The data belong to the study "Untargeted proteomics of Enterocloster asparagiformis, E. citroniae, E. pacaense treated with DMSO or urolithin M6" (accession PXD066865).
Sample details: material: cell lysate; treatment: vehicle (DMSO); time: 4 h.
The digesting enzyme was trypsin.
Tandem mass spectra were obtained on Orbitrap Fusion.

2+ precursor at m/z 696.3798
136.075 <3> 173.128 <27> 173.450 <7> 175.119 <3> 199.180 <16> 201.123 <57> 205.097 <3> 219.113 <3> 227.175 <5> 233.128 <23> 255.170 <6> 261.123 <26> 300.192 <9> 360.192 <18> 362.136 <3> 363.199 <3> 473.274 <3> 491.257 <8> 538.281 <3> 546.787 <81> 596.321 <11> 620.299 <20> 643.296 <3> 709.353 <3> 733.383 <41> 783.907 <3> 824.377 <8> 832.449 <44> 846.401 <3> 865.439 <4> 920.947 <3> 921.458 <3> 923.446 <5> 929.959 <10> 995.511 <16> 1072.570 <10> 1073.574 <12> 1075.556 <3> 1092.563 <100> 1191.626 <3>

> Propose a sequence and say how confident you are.
SLVPYVIEQTSR [0.99]

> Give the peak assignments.
175.119 = y1 +R | 363.199 = y3 +TS | 491.257 = y4 +Q | 620.299 = y5 +E | 733.383 = y6 +I | 832.449 = y7 +V | 995.511 = y8 +Y | 1092.563 = y9 +P | 546.787 = y9++ | 1191.626 = y10 +V | 596.321 = y10++ | 201.123 = b2 +SL | 300.192 = b3 +V | 173.128 = a2 | 233.128 = PY-CO internal | 261.123 = PY internal | 360.192 = VPY internal | 473.274 = LVPY internal | 136.075 = imm Y